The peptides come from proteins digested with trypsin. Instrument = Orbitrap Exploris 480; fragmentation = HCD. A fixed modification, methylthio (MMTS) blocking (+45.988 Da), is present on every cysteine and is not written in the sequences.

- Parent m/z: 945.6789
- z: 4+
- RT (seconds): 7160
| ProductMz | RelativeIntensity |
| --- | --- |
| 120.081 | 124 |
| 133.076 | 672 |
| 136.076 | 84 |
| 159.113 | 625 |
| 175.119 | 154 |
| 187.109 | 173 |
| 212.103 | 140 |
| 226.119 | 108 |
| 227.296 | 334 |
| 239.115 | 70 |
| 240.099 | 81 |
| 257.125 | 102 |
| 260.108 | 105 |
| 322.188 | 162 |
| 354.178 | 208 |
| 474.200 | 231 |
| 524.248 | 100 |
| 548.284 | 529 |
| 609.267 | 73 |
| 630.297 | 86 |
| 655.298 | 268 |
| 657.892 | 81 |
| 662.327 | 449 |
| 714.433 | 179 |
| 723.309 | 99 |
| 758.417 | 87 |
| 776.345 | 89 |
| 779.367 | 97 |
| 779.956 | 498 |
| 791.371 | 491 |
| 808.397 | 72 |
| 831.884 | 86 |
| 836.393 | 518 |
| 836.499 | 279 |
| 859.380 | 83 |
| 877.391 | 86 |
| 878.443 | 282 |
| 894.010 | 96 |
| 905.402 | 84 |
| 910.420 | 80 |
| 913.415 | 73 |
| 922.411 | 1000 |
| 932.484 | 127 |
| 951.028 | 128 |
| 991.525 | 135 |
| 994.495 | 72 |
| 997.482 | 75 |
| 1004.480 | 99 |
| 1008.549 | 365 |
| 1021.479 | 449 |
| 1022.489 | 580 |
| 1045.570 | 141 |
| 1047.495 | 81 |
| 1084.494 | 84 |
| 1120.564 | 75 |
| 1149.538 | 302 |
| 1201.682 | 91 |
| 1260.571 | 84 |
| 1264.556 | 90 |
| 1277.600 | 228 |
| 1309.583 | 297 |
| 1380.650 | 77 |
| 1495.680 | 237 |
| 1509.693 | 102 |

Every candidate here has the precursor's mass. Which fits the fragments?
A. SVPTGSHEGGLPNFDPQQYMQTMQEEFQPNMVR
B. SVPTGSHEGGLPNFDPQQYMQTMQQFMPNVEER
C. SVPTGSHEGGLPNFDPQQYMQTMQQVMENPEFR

Choose C, SVPTGSHEGGLPNFDPQQYMQTMQQVMENPEFR. The b and y ions that match come to 9 for A, 10 for B and 16 for C.

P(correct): 0.99
Identified fragments:
* 120.08 = F immonium
* 136.08 = Y immonium
* 159.11 = a(2)
* 175.12 = y(1)
* 187.11 = b(2)
* 212.10 = int PN
* 226.12 = y(3)²⁺
* 257.13 = int QQ
* 260.11 = int MQ
* 322.19 = y(2)
* 354.18 = int PQQ
* 474.20 = int PNFD
* 548.28 = y(4)
* 609.27 = int PTGSHE
* 630.30 = y(10)-H2O²⁺
* 662.33 = y(5)
* 776.35 = int PQQYMQ
* 791.37 = y(6)
* 922.41 = y(7)
* 994.50 = a(11)
* 1004.48 = b(11)-H2O
* 1021.48 = y(8)
* 1022.49 = b(11)
* 1084.49 = y(27)³⁺
* 1149.54 = y(9)
* 1260.57 = y(10)-NH3
* 1277.60 = y(10)
* 1380.65 = b(14)
* 1495.68 = b(15)
* 1509.69 = y(12)